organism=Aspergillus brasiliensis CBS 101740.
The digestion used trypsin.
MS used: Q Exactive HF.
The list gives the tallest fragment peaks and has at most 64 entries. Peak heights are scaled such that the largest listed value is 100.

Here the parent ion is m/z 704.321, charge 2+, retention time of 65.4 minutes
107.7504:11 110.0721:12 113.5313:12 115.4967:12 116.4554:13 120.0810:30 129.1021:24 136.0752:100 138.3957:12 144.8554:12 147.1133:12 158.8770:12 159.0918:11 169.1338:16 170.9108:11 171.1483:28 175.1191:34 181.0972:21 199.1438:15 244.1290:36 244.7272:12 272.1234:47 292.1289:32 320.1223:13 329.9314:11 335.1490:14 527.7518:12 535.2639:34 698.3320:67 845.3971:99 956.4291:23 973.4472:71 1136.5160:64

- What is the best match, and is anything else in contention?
  DGVYQFYSLC(cam)R
Probability: 99%

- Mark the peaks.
  120.0810 [F immonium], 136.0752 [Y immonium], 175.1191 [y1+], 244.1290 [a3+], 272.1234 [b3+], 292.1289 [internal-YQ], 335.1490 [y2+], 535.2639 [y4+], 698.3320 [y5+], 845.3971 [y6+], 956.4291 [y7-NH3+], 973.4472 [y7+], 1136.5160 [y8+]

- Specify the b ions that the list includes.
  b3.